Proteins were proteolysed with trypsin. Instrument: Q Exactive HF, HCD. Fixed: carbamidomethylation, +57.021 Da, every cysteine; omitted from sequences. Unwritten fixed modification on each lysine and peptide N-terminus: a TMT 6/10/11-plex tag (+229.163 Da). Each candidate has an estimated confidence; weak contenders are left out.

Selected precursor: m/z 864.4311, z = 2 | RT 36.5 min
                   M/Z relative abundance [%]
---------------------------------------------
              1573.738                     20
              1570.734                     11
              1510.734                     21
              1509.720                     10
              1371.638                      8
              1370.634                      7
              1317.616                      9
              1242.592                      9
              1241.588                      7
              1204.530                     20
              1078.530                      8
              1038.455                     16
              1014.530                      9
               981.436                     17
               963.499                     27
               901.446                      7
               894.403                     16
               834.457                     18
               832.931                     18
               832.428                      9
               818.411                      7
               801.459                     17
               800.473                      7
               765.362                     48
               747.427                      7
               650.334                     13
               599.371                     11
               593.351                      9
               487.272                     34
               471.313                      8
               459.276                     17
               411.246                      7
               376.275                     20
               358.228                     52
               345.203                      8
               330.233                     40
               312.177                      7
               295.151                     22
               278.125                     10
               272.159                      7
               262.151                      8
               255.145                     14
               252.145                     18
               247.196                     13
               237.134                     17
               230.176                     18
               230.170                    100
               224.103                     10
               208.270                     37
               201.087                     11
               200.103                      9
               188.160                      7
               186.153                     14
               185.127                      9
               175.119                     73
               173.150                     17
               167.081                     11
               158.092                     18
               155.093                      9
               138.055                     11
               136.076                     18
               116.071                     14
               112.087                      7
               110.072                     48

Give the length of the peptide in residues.
It has 13 residues.

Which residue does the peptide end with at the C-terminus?
It is arginine (R).

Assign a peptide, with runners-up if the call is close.
1. QTETEM[+15.9949]LYGSAPR (secure)

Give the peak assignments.
| m/z | ion |
|---|---|
| 230.17 | tag ion |
| 175.12 | y1 |
| 358.23 | b1 |
| 330.23 | a1 |
| 136.08 | Y immonium |
| 158.09 | y1-NH3 |
| 832.93 | p-CH4SO^2 iso1 |
| 459.28 | b2 |
| 255.15 | y2-NH3 |
| 650.33 | y6 |
| 832.43 | p-CH4SO^2 |
| 1242.59 | b8 iso1 |
| 1014.53 | b7-CH4SO |
| 1371.64 | y12 iso1 |
| 1078.53 | b7 |
| 1241.59 | b8 |
| 112.09 | R-NH3 immonium |
| 1370.63 | y12 |
| 818.41 | b5 |
| 901.45 | b6-CH4SO |

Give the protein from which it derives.
Protein regulator of cytokinesis 1 (PRC1, O43663), residues 457 to 469.